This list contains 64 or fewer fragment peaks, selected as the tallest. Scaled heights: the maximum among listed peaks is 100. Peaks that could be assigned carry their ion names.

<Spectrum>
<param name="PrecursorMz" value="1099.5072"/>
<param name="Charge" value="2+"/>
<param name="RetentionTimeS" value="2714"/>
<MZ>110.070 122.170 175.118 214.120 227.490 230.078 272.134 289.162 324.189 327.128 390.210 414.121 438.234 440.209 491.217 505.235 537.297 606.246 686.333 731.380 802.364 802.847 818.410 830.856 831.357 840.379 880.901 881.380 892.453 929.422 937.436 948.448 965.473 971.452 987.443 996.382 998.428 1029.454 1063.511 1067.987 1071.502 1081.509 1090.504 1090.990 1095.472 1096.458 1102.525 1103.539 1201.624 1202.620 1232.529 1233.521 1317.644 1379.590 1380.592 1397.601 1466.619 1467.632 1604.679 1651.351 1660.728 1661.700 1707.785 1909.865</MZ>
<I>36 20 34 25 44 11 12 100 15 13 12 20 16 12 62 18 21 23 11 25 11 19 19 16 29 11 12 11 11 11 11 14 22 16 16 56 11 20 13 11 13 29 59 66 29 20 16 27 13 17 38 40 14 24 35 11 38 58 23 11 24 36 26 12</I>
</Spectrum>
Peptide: no peptide assigned
Neutral mass: 2197.000 Da

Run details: Source organism: Bos taurus. Recorded for this sample: strain: Holstein; material: rumen epithelium. Protease for the digest: trypsin. Fragment spectra were generated by HCD and measured on Q Exactive HF.